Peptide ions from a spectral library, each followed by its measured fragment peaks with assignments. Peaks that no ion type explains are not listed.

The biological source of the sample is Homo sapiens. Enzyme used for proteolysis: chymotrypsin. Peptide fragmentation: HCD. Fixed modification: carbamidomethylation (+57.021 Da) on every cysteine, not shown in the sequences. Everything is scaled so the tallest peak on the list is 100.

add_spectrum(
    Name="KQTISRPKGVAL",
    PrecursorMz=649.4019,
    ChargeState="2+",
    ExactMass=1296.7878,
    ms2={173.1283: (11, "IS-CO internal"), 201.1232: (27, "IS internal"), 203.1389: (8, "y2"), 239.1501: (17, "b2-H2O"), 240.1341: (18, "b2-NH3"), 257.1606: (12, "b2"), 548.3355: (25, "b10^2+"), 576.3484: (5, "y11-H2O^2+"), 576.8435: (12, "y11-NH3^2+"), 583.8541: (22, "b11^2+"), 585.3535: (14, "y11^2+"), 640.3959: (13, "prec-H2O^2+"), 640.8930: (24, "prec-NH3^2+"), 696.4153: (5, "b6-H2O"), 714.4255: (8, "b6"), 827.5095: (26, "y8"), 940.5928: (25, "y9"), 1023.6318: (7, "y10-H2O"), 1041.6417: (100, "y10"), 1152.6788: (10, "y11-NH3"), 1169.6998: (43, "y11")}
)
Assignment confidence: 0.99

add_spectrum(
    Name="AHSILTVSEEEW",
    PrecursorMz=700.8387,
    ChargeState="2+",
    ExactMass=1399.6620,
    ms2={159.0915: (47, "immonium W"), 187.1074: (24, "VS internal"), 205.0970: (100, "y1"), 209.1031: (16, "b2"), 215.1391: (13, "LT internal"), 217.0817: (22, "SE internal"), 259.0921: (28, "EE internal"), 296.1353: (15, "b3"), 316.1291: (71, "y2-H2O"), 346.1241: (21, "SEE internal"), 391.2081: (21, "b4-H2O"), 409.2189: (28, "b4"), 475.1680: (17, "SEEE internal"), 494.3089: (14, "a5"), 522.3036: (38, "b5"), 605.3398: (35, "b6-H2O"), 623.3496: (31, "b6"), 704.4084: (65, "b7-H2O"), 722.4186: (40, "b7"), 791.4402: (24, "b8-H2O"), 809.4496: (18, "b8"), 920.4830: (23, "b9-H2O"), 938.4955: (15, "b9"), 1049.5269: (16, "b10-H2O"), 1067.5352: (37, "b10"), 1196.5757: (24, "b11")}
)
Assignment confidence: 0.99